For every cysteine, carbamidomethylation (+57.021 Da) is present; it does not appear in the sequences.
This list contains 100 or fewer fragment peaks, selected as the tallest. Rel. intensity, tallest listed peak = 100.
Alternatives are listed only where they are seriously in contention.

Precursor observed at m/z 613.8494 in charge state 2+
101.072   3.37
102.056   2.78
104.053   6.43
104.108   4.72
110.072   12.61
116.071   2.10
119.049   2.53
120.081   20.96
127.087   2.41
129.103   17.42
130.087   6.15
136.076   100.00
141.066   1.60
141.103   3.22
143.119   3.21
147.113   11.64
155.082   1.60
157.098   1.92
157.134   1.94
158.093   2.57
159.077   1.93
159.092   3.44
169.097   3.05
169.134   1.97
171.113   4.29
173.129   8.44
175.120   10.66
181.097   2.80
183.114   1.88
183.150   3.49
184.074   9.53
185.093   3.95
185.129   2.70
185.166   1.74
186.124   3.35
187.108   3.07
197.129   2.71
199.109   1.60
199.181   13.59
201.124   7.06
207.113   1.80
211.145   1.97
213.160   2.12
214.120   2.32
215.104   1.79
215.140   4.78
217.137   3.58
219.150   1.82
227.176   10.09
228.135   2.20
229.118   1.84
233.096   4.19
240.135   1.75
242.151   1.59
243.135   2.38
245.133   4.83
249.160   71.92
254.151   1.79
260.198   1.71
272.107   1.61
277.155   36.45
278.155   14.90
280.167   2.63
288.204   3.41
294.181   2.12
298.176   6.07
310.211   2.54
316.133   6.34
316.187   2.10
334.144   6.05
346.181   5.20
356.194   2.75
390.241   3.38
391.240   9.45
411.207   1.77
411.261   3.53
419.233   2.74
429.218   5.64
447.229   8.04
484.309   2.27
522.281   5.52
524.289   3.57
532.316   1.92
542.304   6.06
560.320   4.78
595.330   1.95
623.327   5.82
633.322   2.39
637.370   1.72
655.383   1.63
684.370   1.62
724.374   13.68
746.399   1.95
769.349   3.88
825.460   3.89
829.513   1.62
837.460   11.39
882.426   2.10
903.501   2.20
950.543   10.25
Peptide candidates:
1) YLLLTTMLMK, probability 99%
PTMs: none
Theoretical neutral mass: 1225.6814 Da
Backbone bonds with an ion: 9 of 9
Protein: COP9 signalosome complex subunit 2 (csn-2, Q7SI58)
Stretches of unproven order: none
Fragment matches:
104.05	imm(M)
129.10	y1-H2O
130.09	y1-NH3
136.08	imm(Y)
147.11	y1
197.13	int LT-H2O
199.18	int LL-CO
215.14	int LT
217.14	int ML-CO
227.18	int LL
233.10	int TM
245.13	int ML
249.16	a2
277.16	b2
278.16	y2
298.18	int LTT-H2O
316.13	int TTM-H2O
316.19	int LTT
334.14	int TTM
346.18	int TML
390.24	b3
391.24	y3
419.23	y7 2+
447.23	int LTTM
522.28	y4
532.32	y9 2+
623.33	y5
724.37	y6
837.46	y7
950.54	y8

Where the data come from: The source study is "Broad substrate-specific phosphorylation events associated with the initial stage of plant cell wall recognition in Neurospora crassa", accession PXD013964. Organism(s): Neurospora crassa. Sample conditions: strain: FGSC 2489; genotype: wild type; medium: Vogel's salts, pre-grown on 2% sucrose; treatment: cellobiose; dose: 0.5%; time: 2 minute. Digested with trypsin. Instrument for these spectra: Q Exactive.